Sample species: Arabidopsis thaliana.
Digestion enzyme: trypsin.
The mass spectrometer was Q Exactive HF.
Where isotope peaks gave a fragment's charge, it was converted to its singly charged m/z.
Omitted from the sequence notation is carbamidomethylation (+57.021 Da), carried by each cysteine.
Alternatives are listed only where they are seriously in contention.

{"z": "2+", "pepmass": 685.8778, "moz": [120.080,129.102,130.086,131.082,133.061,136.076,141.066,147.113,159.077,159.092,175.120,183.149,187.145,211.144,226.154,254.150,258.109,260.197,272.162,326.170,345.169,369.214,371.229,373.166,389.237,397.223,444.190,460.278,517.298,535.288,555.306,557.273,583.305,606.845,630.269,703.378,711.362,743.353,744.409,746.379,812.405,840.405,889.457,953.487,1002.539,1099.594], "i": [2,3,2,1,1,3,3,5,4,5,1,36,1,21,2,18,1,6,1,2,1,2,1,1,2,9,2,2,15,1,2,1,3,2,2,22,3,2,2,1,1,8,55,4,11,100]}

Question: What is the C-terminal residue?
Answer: That is lysine (K).

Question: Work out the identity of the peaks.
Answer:
129.10 → y1-H2O
130.09 → y1-NH3
131.08 → a2
141.07 → b2-H2O
147.11 → y1
159.08 → b2
159.09 → imm(W)
183.15 → int(IP-CO)
211.14 → int(IP)
254.15 → b3-H2O
258.11 → int(GAE)
260.20 → y2
272.16 → b3
345.17 → int(WW-CO)
369.21 → b4
371.23 → y3-H2O
373.17 → int(WW)
389.24 → y3
397.22 → int(PIW)
444.19 → int(WGAE)
460.28 → y4
517.30 → y5
583.31 → int(PIWW)
606.85 → y10(2+)
703.38 → y6
711.36 → int(PIWWGA)
889.46 → y7
1002.54 → y8
1099.59 → y9

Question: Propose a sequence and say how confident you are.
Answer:
- GTIPIWWGAELK - 0.99

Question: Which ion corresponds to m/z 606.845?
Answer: m/z 606.845 is labelled y10(2+), which refers to the last 10 residues (IPIWWGAELK), charge 2+.